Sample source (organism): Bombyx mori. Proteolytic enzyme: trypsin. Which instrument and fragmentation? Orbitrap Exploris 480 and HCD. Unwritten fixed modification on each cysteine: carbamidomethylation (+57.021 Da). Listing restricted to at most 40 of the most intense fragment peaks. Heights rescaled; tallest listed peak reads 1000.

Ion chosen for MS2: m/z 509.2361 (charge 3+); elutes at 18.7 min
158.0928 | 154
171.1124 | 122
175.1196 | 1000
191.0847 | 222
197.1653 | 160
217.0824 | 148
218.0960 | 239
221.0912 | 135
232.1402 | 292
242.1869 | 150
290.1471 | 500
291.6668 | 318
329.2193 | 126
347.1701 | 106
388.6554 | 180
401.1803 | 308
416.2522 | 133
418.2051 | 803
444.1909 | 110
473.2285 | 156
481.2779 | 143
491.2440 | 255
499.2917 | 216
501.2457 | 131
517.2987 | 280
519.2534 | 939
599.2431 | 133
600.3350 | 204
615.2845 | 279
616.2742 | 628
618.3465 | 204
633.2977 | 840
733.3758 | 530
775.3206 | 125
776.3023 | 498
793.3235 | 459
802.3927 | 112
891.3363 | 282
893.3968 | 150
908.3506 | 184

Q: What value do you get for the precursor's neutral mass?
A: First m/z − 1.00728, then × 3: 1524.686 Da.

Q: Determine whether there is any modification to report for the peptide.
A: The answer is no.

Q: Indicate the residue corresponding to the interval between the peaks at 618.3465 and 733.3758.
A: It works out to 115.0293, which fits aspartate (D) (residue mass 115.0269).

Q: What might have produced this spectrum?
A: KLSSTTDCNTQDR, firm, 99%

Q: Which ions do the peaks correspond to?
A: y1-NH3+ (158.0928) | y1+ (175.1196) | int. TD (217.0824) | b2+ (242.1869) | y2+ (290.1471) | b3+ (329.2193) | y6-NH3++ (388.6554) | y3-NH3+ (401.1803) | b4+ (416.2522) | y3+ (418.2051) | b5-H2O+ (499.2917) | y4-H2O+ (501.2457) | b5+ (517.2987) | y4+ (519.2534) | y10++ (599.2431) | b6-H2O+ (600.3350) | y5-H2O+ (615.2845) | y5-NH3+ (616.2742) | b6+ (618.3465) | y5+ (633.2977) | b7+ (733.3758) | y6-H2O+ (775.3206) | y6-NH3+ (776.3023) | y6+ (793.3235) | y7-NH3+ (891.3363) | b8+ (893.3968) | y7+ (908.3506)